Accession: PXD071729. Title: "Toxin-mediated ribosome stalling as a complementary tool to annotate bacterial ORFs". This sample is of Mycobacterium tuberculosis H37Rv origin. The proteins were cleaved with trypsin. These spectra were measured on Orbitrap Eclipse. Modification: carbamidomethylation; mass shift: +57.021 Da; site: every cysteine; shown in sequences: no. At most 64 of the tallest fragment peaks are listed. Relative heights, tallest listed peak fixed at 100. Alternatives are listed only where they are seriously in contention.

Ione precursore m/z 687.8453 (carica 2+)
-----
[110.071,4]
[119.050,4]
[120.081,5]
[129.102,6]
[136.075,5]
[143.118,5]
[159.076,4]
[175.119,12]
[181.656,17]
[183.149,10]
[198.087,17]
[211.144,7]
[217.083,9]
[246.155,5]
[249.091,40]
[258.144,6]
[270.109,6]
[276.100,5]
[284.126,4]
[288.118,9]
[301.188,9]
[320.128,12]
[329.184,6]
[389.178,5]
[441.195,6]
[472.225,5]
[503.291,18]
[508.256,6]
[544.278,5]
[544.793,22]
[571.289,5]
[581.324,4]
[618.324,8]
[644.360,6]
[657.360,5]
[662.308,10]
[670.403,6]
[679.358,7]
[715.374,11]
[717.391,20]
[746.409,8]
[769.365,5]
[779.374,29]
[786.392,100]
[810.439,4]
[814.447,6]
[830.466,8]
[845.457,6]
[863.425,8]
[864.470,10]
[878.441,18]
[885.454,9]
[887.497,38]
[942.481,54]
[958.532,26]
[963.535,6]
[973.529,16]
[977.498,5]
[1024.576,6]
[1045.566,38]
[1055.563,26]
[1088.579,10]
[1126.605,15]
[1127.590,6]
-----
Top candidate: M(ox)TALGVPGEAWAR
Confidence in the match: 0.99
PTMs: oxidation on M1; Formula: C60H95N17O18S; Theoretical neutral mass: 1373.6762 Da; Protein: Phthiodiolone/phenolphthiodiolone dimycocerosates ketoreductase (Rv2951c, P9WIB7); Protein positions: 271-283; Protein's organism: Mycobacterium tuberculosis; Precursor neutral mass: 1373.676 Da; Residues whose order the peaks leave open: M1-T2, P7-W11
Ion assignments:
  786.39 y7
  942.48 y9
  249.09 b2
  1055.56 y10
  1126.61 y11
  175.12 y1
  320.13 b3
  885.45 y8
  571.29 b6-H2O
  246.16 y2
  769.37 y7-NH3
  472.23 b5-H2O
  284.13 int PGE